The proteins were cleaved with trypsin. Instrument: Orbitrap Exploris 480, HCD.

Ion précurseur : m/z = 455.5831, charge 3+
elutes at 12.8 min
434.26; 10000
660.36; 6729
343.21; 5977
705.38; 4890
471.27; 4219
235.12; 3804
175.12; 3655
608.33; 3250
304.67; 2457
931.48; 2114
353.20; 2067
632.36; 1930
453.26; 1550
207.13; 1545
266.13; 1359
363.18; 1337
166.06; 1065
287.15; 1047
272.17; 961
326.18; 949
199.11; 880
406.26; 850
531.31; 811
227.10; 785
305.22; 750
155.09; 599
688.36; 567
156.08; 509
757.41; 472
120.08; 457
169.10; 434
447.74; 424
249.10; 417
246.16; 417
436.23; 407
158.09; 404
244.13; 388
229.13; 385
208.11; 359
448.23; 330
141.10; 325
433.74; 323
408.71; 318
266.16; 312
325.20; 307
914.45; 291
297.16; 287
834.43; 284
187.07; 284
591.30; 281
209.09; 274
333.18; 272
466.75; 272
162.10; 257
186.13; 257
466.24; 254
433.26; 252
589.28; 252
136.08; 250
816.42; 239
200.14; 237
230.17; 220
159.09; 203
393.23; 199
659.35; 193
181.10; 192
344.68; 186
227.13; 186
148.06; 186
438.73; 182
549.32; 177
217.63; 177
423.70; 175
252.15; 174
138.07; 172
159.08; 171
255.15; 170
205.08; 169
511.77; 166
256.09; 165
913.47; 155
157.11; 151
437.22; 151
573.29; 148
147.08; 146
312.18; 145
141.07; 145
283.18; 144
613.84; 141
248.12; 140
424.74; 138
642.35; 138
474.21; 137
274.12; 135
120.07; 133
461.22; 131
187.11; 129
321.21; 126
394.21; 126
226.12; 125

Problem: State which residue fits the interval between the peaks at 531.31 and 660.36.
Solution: The spacing of 129.05 matches glutamate (E), whose residue mass is 129.04.

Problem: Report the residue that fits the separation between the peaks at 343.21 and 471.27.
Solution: Gap 128.06: glutamine (Q), residue mass 128.06.

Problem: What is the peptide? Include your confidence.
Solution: [TMTpro]-EPEPHQPAR
Match confidence: 99%

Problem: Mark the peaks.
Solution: 141.10: int. PA-CO; 157.11: y1-H2O; 158.09: y1-NH3; 169.10: int. PA; 175.12: y1; 199.11: int. PE-CO; 207.13: int. PH-CO; 209.09: int. PE-H2O; 226.12: int. QP; 227.10: int. PE; 229.13: y2-NH3; 235.12: int. PH; 246.16: y2; 266.13: int. HQ; 297.16: int. QPA; 304.67: y5²⁺; 305.22: whole tag; 325.20: y3-H2O; 326.18: y3-NH3; 343.21: y3; 344.68: y6-NH3²⁺; 353.20: y6²⁺; 363.18: int. PHQ; 406.26: a1; 408.71: y7-H2O²⁺; 434.26: b1; 438.73: b5-H2O²⁺; 447.74: b5²⁺; 453.26: y4-H2O; 461.22: int. PEPH; 466.24: y8²⁺; 466.75: y8²⁺ M+1; 471.27: y4; 511.77: b6²⁺; 531.31: b2; 589.28: int. PEPHQ; 591.30: y5-NH3; 608.33: y5; 632.36: a3; 642.35: b3-H2O; 660.36: b3; 688.36: y6-NH3; 705.38: y6; 757.41: b4; 816.42: y7-H2O; 834.43: y7; 913.47: y8-H2O; 914.45: y8-NH3; 931.48: y8

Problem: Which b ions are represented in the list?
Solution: b1, b2, b3, b4, b5 and b6.

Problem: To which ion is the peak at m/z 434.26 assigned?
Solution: Ion b1 is the peak at m/z 434.26: the first residue (E), charge 1+.

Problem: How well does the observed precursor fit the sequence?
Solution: Calculation gives m/z 455.5796, hence an error of +7.7 ppm.

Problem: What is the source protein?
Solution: EH domain-binding protein 1 (Ehbp1, Q69ZW3), residues 604 to 612.